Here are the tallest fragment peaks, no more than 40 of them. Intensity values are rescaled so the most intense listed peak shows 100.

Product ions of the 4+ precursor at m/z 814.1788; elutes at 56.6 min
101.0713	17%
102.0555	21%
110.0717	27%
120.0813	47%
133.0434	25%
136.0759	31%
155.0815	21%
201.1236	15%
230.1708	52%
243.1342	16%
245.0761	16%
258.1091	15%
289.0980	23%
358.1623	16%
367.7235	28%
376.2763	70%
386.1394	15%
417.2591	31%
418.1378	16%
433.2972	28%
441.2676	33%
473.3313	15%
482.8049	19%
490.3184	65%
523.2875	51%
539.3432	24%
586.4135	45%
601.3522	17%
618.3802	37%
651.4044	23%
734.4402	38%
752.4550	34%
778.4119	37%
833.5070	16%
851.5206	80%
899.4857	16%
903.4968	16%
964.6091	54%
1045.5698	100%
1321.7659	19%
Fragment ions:
376.2763  y1
433.2972  y2
490.3184  y3
618.3802  y4
778.4119  y5
1045.5698  y8
523.2875  y8++
441.2676  b2
651.4044  b4
752.4550  b5
851.5206  b6
964.6091  b7
1321.7659  b10
601.3522  y4-NH3
734.4402  b5-H2O
833.5070  b6-H2O
155.0815  PG internal
201.1236  TV internal
243.1342  LE internal
245.0761  ED internal
258.1091  QE internal
289.0980  C[Carbamidomethyl]Q internal
358.1623  LED internal
418.1378  EC[Carbamidomethyl]Q internal
101.0713  imm(Q)
102.0555  imm(E)
133.0434  imm(C(cam))
230.1708  intact tag
Putative peptide: [TMT6plex]-PNPITVILEDIDEC[Carbamidomethyl]QELPGLC[Carbamidomethyl]QGGK[TMT6plex]
Confidence: 0.99
Elemental formula: C135[13C]8H235N33[15N]2O46S2; Monoisotopic mass: 3252.6776 Da; Cleavages seen: 12 of 24; Precursor neutral mass: 3252.686 Da

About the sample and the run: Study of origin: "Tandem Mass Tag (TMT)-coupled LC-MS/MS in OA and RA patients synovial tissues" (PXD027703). The sample comes from Homo sapiens. Conditions of this sample: run type: fraction series; material: synovial tissue; mixed groups: rheumatoid arthritis pools and osteoarthritis pools; extract: high pH reversed-phase peptide fraction. Enzyme: trypsin. Recorded with HCD fragmentation (instrument: Q Exactive).